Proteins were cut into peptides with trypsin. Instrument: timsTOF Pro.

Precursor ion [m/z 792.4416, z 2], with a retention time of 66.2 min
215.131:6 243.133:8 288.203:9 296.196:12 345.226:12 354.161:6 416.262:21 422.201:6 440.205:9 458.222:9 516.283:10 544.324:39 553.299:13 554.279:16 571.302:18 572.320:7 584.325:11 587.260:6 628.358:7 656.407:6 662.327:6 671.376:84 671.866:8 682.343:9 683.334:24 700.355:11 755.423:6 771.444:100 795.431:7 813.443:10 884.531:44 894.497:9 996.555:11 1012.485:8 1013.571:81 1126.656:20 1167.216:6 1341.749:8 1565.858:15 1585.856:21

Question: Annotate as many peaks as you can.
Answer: b2 243.133, y2 288.203, y3 345.226, y4 416.262, b4 458.222, y5 544.324, b5-18 553.299, b5-17 554.279, b5 571.302, y12(2+) 671.376, b6-18 682.343, b6-17 683.334, b6 700.355, y7 771.444, b7-18 795.431, b7 813.443, y8 884.531, b8-18 894.497, y9-17 996.555, y9 1013.571, y10 1126.656, y12 1341.749

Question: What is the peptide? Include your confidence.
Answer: {"EISQLEIVQQAGIR": "confident"}